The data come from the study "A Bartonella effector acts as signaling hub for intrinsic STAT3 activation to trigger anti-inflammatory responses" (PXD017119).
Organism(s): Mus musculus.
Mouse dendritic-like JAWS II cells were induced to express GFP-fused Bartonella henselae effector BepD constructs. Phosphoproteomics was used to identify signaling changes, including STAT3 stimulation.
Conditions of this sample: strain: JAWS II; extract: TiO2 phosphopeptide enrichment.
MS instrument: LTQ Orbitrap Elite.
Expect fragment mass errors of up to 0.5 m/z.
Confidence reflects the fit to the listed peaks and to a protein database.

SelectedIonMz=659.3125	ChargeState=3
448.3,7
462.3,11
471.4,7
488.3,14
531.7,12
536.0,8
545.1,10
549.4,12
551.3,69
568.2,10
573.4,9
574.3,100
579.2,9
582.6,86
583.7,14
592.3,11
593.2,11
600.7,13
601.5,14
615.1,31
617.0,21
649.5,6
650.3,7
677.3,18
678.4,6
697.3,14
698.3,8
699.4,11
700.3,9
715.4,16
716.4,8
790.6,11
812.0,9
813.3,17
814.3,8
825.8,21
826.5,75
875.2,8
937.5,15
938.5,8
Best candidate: ASS[Phospho]PRPHPEFLQTLC[Carbamidomethyl]R
Confidence: fair
Close rivals: AS[Phospho]SPRPHPEFLQTLC[Carbamidomethyl]R - speculative
Localization is not certain.
Protein match: Integrator complex assembly factor BRAT1 (Brat1, Q8C3R1) | Protein positions: 683-698 | Protein's organism: Mus musculus | Neutral mass: 1974.916 Da
Fragment annotation for the first candidate:
582.6 y9++
551.3 y13+++
825.8 y13++
677.3 y5
813.3 b7
715.4 b7-H3PO4
937.5 y7
601.5 b11-H3PO4++ or b15+++
549.4 y4
699.4 y11++
573.4 y9-H2O++
579.2 b5
814.3 b7 iso1
938.5 y7 iso1
716.4 b7-H3PO4 iso1
448.3 y3
650.3 b11++
471.4 b9-H3PO4++
678.4 y5 iso1